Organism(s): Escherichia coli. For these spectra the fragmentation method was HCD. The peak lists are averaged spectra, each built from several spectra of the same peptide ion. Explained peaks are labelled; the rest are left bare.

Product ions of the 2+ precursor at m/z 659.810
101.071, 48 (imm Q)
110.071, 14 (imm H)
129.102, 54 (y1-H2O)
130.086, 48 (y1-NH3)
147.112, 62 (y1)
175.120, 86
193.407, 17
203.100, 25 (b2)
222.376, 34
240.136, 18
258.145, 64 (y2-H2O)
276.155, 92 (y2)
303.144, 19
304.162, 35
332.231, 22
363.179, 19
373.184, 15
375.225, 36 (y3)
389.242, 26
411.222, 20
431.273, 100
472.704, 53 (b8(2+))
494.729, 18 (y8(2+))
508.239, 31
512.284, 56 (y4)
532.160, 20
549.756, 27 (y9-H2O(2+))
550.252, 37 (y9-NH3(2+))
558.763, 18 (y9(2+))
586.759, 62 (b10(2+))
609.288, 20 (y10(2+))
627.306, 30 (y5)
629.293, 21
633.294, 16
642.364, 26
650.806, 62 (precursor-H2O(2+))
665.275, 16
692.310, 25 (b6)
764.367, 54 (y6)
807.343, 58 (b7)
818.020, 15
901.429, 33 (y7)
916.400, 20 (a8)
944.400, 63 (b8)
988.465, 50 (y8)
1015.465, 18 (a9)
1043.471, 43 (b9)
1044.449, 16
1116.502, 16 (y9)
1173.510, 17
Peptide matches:
#1 TTQSHHDHVEK, 99%
PTMs: none
Elemental formula: C54H83N19O20
Calculated mass: 1317.6062 Da
Explained intensity: 67%
Cleavages seen: 10 of 10